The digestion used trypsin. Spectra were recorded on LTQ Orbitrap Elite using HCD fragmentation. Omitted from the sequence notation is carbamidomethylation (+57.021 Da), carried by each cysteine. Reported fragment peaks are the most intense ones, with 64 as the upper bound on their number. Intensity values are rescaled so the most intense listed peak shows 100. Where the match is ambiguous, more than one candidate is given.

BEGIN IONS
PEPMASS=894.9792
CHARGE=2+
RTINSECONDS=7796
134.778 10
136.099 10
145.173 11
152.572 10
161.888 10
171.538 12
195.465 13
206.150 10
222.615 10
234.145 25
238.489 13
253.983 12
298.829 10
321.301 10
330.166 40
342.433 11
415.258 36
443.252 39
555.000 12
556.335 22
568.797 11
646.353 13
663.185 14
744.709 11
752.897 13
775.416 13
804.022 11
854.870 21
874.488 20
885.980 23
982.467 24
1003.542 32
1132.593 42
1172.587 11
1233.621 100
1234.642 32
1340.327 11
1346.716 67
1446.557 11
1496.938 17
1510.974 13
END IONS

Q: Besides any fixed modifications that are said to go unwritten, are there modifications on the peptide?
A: Yes, this peptide has succinylation on K11.

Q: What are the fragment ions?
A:
1233.621 y10
1346.716 y11
1132.593 y9
330.166 b3
443.252 b4
415.258 a4
1003.542 y8
234.145 y2
885.980 precursor-H2O++
556.335 b5
874.488 y7
775.416 y6

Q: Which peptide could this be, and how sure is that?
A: LTDILTEEVEK(succ)AISK (0.95)